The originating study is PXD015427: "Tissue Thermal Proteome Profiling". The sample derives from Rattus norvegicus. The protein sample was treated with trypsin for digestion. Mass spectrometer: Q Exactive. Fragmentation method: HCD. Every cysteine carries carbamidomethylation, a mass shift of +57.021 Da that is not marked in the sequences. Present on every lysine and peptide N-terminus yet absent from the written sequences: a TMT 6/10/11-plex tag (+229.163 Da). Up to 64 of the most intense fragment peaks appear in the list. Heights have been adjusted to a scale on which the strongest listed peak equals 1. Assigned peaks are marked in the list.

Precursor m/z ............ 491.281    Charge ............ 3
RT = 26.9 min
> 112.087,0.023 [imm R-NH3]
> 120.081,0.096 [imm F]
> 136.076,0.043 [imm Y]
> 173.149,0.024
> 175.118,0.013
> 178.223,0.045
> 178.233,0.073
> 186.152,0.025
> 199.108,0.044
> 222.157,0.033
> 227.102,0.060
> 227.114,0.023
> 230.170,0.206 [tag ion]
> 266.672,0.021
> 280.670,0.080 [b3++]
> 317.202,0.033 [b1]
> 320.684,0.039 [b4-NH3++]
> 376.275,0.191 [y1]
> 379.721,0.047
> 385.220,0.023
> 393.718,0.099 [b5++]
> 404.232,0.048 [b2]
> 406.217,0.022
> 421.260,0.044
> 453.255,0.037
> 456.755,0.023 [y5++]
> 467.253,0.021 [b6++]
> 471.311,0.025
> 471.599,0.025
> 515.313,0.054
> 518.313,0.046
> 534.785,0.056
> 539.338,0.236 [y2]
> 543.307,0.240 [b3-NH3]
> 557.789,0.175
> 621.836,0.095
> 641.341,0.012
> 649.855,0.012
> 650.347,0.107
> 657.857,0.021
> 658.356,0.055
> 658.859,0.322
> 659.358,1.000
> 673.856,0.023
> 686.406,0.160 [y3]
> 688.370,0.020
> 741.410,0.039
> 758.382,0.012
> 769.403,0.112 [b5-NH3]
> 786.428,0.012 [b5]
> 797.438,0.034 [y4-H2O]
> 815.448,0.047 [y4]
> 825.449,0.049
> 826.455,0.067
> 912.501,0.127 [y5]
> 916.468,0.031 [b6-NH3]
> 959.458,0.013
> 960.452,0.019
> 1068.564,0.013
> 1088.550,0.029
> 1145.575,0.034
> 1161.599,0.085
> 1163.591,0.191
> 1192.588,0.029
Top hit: SSRPEFYK (prob. 99%)
PTMs: only the fixed ones
Theoretical neutral mass: 1470.8237 Da
Bond coverage: 7 of 7
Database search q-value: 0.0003
Protein: Plasminogen (Plg, Q01177)
Protein positions: 629-636
Species: Rattus norvegicus
Measured neutral mass: 1470.821 Da